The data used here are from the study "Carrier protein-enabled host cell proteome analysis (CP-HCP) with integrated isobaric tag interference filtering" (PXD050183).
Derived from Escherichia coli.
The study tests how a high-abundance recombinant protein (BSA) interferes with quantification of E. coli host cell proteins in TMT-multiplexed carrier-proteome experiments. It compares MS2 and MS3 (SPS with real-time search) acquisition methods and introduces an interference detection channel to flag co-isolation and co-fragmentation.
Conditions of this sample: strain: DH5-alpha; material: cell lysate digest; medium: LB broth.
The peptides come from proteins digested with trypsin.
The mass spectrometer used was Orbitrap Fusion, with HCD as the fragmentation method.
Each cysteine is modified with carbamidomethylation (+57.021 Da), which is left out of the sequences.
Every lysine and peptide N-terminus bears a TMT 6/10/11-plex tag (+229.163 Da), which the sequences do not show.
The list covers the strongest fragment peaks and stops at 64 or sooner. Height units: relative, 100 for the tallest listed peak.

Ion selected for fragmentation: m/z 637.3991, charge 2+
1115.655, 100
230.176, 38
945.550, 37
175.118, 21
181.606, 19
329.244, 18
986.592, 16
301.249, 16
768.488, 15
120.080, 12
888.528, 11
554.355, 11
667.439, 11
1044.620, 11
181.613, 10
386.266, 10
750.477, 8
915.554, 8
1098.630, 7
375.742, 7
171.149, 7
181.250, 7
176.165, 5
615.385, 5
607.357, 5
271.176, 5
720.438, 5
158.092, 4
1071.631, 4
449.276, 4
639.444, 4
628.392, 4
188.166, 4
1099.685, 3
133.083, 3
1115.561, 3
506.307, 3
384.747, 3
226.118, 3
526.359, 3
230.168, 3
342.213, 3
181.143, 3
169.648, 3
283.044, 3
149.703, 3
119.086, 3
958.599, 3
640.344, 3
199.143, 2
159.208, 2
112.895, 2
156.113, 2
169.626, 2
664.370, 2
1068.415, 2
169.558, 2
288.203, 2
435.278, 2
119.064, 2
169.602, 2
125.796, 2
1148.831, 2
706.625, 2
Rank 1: VGPALTFALR
Assignment confidence: 99%
Precursor mass error: +6.2 ppm; Explained intensity: 45%; Backbone bonds with an ion: 8 of 9; Neutral mass: 1272.784 Da; Residues whose order the peaks leave open: P3-A4
Annotation: y9 at 945.550 | y1 at 175.118 | b1 at 329.244 | b8 at 986.592 | a1 at 301.249 | b6 at 768.488 | F immonium at 120.080 | y8 at 888.528 | b4 at 554.355 | b5 at 667.439 | b2 at 386.266 | b6-H2O at 750.477 | b7 at 915.554 | y5 at 607.357 | y2-NH3 at 271.176 | y6 at 720.438 | y1-NH3 at 158.092 | a5 at 639.444 | precursor-H2O^2 at 628.392 | b9 at 1099.685 | y4 at 506.307 | GPA internal at 226.118 | a4 at 526.359 | y3-NH3 at 342.213 | a8 at 958.599 | y2 at 288.203